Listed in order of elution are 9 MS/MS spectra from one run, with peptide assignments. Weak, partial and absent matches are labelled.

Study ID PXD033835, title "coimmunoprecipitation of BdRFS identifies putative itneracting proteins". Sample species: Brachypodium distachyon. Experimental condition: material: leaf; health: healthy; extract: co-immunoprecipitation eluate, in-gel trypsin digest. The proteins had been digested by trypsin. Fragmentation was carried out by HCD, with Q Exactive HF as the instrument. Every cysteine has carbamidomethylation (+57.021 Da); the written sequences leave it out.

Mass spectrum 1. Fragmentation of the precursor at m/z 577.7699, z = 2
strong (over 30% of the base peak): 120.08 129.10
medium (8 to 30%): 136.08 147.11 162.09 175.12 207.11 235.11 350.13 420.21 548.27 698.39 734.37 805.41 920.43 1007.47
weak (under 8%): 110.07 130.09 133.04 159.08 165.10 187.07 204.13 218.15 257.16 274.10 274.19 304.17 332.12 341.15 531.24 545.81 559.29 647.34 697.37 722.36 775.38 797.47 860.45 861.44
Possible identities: {"FSDASVQSDAK": 0.99}
Annotated peaks: immonium F at 120.08 | y1-18 at 129.10 | a2 at 207.11 | y9 at 920.43 | y7 at 734.37 | y10 at 1007.47 | b3 at 350.13 | y8 at 805.41 | b2 at 235.11 | y1 at 147.11 | y5 at 548.27 | y4 at 420.21 | b3-18 at 332.12 | y6 at 647.34 | y2 at 218.15 | int. AS at 159.08 | int. DA at 187.07 | y1-17 at 130.09 | y5-17 at 531.24 | int. SDA at 274.10

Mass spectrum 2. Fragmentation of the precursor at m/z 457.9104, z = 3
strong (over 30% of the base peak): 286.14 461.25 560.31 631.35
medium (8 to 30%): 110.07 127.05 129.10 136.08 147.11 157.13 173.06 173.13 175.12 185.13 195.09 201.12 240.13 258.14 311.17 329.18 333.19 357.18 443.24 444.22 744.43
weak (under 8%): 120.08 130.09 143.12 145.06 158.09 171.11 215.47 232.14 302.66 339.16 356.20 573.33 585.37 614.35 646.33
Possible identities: {"GHFVGHYLTAAAK": 0.55, "anything else": 0.45}
Annotated peaks: y1-18 at 129.10 | immonium Y at 136.08 | immonium H at 110.07 | b2 at 195.09 | y2-17 at 201.12 | y1 at 147.11 | immonium F at 120.08 | y1-17 at 130.09

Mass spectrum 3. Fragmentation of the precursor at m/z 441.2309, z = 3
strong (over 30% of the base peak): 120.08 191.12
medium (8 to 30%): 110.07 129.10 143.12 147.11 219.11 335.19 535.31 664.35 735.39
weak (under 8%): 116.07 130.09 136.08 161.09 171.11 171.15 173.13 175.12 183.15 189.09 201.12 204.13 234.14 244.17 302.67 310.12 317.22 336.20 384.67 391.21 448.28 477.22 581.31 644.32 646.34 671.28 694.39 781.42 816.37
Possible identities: {"AVVVHGDPDDLGK": 0.99}
Annotated peaks: y1-18 at 129.10 | a2 at 143.12 | y1 at 147.11 | immonium H at 110.07 | y1-17 at 130.09 | b2 at 171.11 | y9^2 at 477.22 | y2 at 204.13 | y6 at 644.32 | y8 at 816.37 | y3 at 317.22

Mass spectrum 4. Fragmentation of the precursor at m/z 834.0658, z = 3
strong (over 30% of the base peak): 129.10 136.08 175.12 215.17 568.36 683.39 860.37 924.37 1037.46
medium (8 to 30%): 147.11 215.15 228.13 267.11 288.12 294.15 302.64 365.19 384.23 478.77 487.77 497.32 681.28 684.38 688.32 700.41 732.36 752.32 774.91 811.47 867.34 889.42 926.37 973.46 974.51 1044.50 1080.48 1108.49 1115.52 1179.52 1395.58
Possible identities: {"RVQLADKYMSEAALGDANSDAM[+15.9949]K": 0.99}
Annotated peaks: y9 at 924.37 | b6 at 683.39 | y9-64 at 860.37 | y1-18 at 129.10 | y10 at 1037.46 | b5 at 568.36 | immonium Y at 136.08 | y11 at 1108.49 | y10-64 at 973.46 | y3 at 365.19 | b3 at 384.23 | int. VQ at 228.13 | b4 at 497.32 | y7 at 752.32 | y1 at 147.11 | y12 at 1179.52 | b8-18^2 at 478.77 | y2 at 294.15 | b7 at 811.47 | y8 at 867.34 | b8^2 at 487.77 | y7-64 at 688.32 | b13^2 at 732.36 | int. SEA at 288.12 | y6 at 681.28

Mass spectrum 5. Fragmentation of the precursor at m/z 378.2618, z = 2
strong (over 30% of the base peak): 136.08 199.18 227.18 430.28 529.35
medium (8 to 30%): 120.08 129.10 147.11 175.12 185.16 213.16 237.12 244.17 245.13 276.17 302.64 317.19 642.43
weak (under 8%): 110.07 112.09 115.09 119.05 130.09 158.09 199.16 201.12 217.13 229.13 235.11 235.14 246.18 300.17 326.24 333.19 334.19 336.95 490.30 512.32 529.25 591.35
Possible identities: {"LLVLAAR": 0.95}
Annotated peaks: y5 at 529.35 | a2 at 199.18 | y4 at 430.28 | b2 at 227.18 | y1 at 175.12 | y3 at 317.19 | y6 at 642.43 | int. LV-28 at 185.16 | int. LV at 213.16 | y2-17 at 229.13 | y3-17 at 300.17 | y1-17 at 158.09 | b3 at 326.24 | y5-17 at 512.32 | immonium R-17 at 112.09

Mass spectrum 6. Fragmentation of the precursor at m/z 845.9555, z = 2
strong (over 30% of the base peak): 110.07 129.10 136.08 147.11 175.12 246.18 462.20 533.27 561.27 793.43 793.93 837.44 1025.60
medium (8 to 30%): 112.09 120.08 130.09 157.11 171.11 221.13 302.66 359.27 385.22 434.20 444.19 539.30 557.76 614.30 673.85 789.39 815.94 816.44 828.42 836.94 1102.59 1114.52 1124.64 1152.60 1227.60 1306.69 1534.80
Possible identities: {"RVEYSLQYIHGIGR": 0.90}
Annotated peaks: precursor-17^2 at 837.44 | y1 at 175.12 | immonium H at 110.07 | immonium Y at 136.08 | b3 at 385.22 | y1-18 at 157.11 | precursor-18^2 at 836.94 | y11 at 1306.69 | y13 at 1534.80 | y5 at 539.30 | b9 at 1152.60 | b11^2 at 673.85 | immonium R-17 at 112.09

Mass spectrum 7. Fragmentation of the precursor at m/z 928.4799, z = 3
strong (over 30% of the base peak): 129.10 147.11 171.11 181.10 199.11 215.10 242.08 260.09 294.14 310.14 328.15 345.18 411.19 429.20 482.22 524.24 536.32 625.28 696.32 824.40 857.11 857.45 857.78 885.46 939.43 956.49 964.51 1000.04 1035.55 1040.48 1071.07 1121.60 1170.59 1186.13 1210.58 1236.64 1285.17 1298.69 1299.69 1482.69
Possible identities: {"[+42.0106]-ATPTETAAAASSALTVKDVAPHDFNKK": 0.99}
Annotated peaks: y7 at 885.46 | int. PTE-18 at 310.14 | int. TP at 199.11 | y20^2 at 1035.55 | y19^2 at 1000.04 | y22^2 at 1121.60 | y25^3+i at 857.45 | int. PTE at 328.15 | int. VA at 171.11 | int. TPTE at 429.20 | y21^2 at 1071.07 | y1-18 at 129.10 | y18^2 at 964.51 | y24^2 at 1236.64 | y25^3 at 857.11 | y23^2 at 1186.13 | y25^2 at 1285.17 | y8 at 956.49 | b3-18 at 294.14 | b7-18 at 696.32 | b5-18 at 524.24 | y4 at 536.32 | y10 at 1170.59 | b6-18 at 625.28 | int. TP-18 at 181.10 | b2 at 215.10 | y11+i at 1299.69 | y11 at 1298.69 | y1 at 147.11

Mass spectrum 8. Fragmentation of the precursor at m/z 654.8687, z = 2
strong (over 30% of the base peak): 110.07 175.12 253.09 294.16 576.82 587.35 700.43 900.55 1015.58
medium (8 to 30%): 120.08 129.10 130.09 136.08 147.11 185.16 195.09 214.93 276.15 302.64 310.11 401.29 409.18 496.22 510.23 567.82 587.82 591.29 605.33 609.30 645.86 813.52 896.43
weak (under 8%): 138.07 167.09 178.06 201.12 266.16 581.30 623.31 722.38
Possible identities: {"VGHDSLIGEIIR": 0.99}
Annotated peaks: immonium H at 110.07 | y9 at 1015.58 | y8 at 900.55 | y5 at 587.35 | y10^2 at 576.82 | y6 at 700.43 | b3 at 294.16 | int. HD at 253.09 | y1 at 175.12 | a2 at 129.10 | b4 at 409.18 | y7 at 813.52 | int. GH at 195.09 | y11^2 at 605.33 | int. GHD at 310.11 | b6 at 609.30 | b5 at 496.22 | precursor-18^2 at 645.86 | y3 at 401.29 | b11^2 at 567.82 | b6-18 at 591.29 | b3-18 at 276.15 | b7 at 722.38 | int. GH-28 at 167.09 | a6 at 581.30 | int. SL at 201.12 | a3 at 266.16

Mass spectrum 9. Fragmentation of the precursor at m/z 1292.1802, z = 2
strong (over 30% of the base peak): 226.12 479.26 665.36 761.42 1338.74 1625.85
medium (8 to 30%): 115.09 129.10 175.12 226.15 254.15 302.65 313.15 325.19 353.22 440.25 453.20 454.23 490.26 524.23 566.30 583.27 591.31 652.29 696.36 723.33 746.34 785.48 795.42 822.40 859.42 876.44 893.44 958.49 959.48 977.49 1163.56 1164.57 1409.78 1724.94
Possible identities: {"YPLNEELVSEAPNINDNAVQLIK": 0.90}
Annotated peaks: y12 at 1338.74 | y15 at 1625.85 | y13 at 1409.78 | b8 at 958.49 | b6 at 746.34 | y1-18 at 129.10 | b7 at 859.42 | y16 at 1724.94 | y7 at 785.48